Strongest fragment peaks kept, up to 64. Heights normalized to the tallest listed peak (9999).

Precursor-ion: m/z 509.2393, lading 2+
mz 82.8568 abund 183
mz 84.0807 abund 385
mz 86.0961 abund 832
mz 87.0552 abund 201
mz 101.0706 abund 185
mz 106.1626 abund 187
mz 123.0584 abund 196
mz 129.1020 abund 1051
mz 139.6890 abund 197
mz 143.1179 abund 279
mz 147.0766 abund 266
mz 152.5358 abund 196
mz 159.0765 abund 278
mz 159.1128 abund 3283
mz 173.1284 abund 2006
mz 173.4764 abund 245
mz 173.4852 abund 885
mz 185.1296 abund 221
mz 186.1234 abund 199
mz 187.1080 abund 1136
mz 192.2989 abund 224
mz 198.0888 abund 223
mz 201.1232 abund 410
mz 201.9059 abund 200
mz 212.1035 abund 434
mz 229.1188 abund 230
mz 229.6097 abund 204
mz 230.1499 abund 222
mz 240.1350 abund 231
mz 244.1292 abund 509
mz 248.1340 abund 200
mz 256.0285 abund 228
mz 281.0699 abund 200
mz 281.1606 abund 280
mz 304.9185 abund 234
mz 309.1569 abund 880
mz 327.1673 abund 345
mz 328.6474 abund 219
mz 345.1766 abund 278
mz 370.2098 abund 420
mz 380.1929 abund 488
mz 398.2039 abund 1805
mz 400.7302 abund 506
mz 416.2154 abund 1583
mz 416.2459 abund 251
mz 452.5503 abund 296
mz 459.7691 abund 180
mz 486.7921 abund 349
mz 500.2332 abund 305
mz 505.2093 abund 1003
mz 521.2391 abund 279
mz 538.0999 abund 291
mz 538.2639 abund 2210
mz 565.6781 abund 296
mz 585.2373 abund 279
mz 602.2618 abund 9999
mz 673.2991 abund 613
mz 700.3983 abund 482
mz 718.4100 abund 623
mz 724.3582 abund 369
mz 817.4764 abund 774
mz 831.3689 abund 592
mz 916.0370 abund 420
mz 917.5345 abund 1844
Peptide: SVGTAPPNM[Oxidation]GA
Probability: 0.99
Molecular formula: C41H68N12O16S
Theoretical neutral mass: 1016.4597 Da
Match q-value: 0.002
Organism: Homo sapiens
Precursor neutral mass: 1016.464 Da
Residues whose order the peaks leave open: S1-V2, P7-N8, G10-A11
Interpreted peaks:
87.0552: imm N
147.0766: y2
159.0765: internal GT
159.1128: a2
187.1080: b2
212.1035: internal PN
244.1292: b3
309.1569: internal PPN
327.1673: b4-H2O
345.1766: b4
380.1929: internal APPN
398.2039: b5-H2O
416.2154: b5
500.2332: precursor-H2O²⁺
505.2093: y5
538.2639: y6-CH4SO
585.2373: y6-NH3
602.2618: y6
673.2991: y7
724.3582: b8
831.3689: y9

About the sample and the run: The biological material was derived from Homo sapiens. The sample: run type: fraction series; strain: SK-N-MC expressing HLA-A*02:01; material: cells; health: Ewing sarcoma; treatment: untreated; extract: HLA class I peptides (bb7.2 immunoprecipitation); fraction: 1. No enzymatic digestion preceded the measurement of these peptides. Instrument of acquisition: Orbitrap Fusion.